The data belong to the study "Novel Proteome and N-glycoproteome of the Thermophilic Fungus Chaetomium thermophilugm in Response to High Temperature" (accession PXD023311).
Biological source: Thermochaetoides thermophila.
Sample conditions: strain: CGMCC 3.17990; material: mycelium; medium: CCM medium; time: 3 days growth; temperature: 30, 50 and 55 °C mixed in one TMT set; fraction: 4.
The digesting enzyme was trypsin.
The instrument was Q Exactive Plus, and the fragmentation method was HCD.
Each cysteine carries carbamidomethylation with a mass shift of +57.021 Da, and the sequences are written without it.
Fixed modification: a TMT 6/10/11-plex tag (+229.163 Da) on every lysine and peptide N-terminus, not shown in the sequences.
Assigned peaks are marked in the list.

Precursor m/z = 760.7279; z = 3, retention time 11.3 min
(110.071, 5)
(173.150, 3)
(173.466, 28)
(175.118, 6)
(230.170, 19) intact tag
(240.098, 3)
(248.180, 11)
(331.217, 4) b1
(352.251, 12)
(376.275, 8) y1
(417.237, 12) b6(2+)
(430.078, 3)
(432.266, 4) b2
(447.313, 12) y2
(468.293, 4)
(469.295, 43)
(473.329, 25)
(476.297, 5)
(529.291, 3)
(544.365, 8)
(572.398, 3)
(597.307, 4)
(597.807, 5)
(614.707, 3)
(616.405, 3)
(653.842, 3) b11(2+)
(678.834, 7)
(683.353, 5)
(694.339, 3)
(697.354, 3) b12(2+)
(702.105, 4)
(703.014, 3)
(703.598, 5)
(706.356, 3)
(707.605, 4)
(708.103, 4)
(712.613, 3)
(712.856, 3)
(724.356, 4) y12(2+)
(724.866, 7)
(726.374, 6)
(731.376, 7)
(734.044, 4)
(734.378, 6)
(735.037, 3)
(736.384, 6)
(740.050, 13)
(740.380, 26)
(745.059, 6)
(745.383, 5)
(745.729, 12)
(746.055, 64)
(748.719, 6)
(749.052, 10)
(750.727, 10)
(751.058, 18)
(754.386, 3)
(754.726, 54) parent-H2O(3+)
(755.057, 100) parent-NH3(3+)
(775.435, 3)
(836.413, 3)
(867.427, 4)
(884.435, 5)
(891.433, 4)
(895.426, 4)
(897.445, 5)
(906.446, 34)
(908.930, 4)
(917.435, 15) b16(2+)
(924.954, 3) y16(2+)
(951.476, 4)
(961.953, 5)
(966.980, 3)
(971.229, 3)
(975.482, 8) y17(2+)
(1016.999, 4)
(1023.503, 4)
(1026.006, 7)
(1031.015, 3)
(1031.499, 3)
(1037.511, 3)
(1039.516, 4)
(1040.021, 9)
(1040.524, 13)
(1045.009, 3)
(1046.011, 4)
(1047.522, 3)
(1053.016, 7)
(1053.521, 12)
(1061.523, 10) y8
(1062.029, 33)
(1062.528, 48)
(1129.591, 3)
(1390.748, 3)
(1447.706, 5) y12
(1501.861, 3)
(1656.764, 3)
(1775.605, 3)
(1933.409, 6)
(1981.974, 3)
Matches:
  TTASSRPSTTSSTTTDAK + a sodium ion in place of a proton (+21.982 Da) (site open): 0.40